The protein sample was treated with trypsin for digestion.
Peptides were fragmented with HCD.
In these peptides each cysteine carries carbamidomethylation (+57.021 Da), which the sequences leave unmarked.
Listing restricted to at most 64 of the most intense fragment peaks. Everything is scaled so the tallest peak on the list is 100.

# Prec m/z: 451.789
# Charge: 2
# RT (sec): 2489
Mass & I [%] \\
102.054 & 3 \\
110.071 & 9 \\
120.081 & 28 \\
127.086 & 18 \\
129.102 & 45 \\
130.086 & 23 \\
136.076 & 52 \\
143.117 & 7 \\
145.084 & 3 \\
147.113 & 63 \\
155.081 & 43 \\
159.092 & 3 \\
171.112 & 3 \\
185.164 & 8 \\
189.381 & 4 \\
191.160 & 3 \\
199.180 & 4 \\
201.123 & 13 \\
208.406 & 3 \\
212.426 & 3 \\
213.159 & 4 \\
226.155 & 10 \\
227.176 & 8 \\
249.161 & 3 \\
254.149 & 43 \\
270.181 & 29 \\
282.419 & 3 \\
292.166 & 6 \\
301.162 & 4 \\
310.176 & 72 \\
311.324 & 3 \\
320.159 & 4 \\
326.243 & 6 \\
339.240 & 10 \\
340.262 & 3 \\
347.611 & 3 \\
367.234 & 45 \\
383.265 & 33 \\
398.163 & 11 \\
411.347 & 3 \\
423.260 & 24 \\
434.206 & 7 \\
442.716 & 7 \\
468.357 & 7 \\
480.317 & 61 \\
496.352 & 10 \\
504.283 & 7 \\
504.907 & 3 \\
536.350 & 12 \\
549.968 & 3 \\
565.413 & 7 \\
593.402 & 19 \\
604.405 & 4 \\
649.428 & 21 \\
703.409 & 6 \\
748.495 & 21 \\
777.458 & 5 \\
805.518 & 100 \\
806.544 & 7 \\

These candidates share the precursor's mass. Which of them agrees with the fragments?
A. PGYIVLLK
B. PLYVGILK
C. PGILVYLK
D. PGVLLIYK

The answer is D.

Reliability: 99%
Annotation: a2 at 127.086 | y1-H2O at 129.102 | y1-NH3 at 130.086 | immonium Y at 136.076 | y1 at 147.113 | b2 at 155.081 | int. VL-CO at 185.164 | int. LL-CO at 199.180 | int. VL at 213.159 | a3 at 226.155 | int. LL at 227.176 | b3 at 254.149 | int. GVL at 270.181 | y2-H2O at 292.166 | y2 at 310.176 | int. VLL at 326.243 | a4 at 339.240 | b4 at 367.234 | int. GVLL at 383.265 | y3 at 423.260 | b5 at 480.317 | y4 at 536.350 | b6 at 593.402 | y5 at 649.428 | y6 at 748.495 | y7 at 805.518